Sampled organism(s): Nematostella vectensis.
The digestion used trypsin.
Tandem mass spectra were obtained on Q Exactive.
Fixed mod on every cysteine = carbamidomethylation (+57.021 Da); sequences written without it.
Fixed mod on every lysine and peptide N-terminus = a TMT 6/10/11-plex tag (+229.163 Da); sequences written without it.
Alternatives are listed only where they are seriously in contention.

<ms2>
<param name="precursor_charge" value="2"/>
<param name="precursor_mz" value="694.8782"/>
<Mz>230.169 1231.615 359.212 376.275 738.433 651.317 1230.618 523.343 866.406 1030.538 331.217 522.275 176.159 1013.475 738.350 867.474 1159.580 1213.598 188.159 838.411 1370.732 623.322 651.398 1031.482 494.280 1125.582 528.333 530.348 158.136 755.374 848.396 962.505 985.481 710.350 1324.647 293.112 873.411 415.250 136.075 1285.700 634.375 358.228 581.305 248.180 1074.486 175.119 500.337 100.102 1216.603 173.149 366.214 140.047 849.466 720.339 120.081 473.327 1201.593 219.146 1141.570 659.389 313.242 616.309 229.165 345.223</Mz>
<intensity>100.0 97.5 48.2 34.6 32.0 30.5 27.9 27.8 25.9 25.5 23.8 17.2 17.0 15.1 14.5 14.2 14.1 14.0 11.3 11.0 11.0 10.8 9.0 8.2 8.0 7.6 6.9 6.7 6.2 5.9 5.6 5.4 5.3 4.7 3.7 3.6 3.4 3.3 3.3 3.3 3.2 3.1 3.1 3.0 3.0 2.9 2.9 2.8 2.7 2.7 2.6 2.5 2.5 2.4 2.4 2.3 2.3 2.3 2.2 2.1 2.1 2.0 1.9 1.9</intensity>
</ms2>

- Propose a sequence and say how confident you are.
  EYESQFK (near certain)

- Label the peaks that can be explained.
  120.081 is imm F | 136.075 is imm Y | 230.169 is whole tag | 293.112 is internal-YE | 331.217 is a1 | 359.212 is b1 | 376.275 is y1 | 494.280 is a2 | 522.275 is b2 | 523.343 is y2 | 623.322 is a3 | 634.375 is y3-NH3 | 651.317 is b3 | 651.398 is y3 | 710.350 is a4 | 720.339 is b4-H2O | 738.350 is b4 | 738.433 is y4 | 838.411 is a5 | 848.396 is b5-H2O | 849.466 is y5-H2O | 866.406 is b5 | 867.474 is y5 | 985.481 is a6 | 1013.475 is b6 | 1030.538 is y6

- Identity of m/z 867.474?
  Ion y5 is the peak at m/z 867.474: the last 5 residues (ESQFK), charge 1+.

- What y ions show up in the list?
  y1, y2, y3, y4, y5 and y6.